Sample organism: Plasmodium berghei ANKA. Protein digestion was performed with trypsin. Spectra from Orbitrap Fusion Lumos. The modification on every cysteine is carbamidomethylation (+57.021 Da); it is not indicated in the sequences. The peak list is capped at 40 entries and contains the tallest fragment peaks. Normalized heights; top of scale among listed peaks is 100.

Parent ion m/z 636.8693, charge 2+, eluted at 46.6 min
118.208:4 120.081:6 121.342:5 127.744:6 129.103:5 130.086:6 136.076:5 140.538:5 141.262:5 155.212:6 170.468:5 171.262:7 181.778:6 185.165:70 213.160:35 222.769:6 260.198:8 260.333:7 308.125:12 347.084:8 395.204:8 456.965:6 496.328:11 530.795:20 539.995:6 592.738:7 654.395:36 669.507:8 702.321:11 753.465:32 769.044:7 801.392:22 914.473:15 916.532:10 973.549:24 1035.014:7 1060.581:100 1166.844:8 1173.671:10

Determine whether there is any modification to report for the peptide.
No, there is none to report.

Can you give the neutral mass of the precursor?
Evaluating 2 × (m/z − 1.00728) gives 1271.724 Da.

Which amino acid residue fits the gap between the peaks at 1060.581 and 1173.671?
The spacing of 113.090 matches leucine or isoleucine (L/I), whose residue mass is 113.084.

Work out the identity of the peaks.
y2 +LK 260.20, y4 +HV 496.33, y6 +SA 654.40, y7 +V 753.47, y8 +Y 916.53, y9 +G 973.55, y10 +S 1060.58, y10++ 530.80, y11 +L 1173.67, b2 +VL 213.16, b9 914.47, y1-H2O 129.10, y1-NH3 130.09, a2 185.17, internal SGY 308.13, internal VSAH 395.20, imm. Y 136.08

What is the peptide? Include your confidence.
VLSGYVSAHVLK (99%)

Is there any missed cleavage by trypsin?
Zero.

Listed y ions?
y2, y4, y6, y7, y8, y9, y10 and y11.

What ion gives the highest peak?
Ion y10 is the peak at m/z 1060.581: the last 10 residues (SGYVSAHVLK), charge 1+.

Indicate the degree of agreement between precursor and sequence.
Theoretical m/z 636.8692; mass error +0.2 ppm.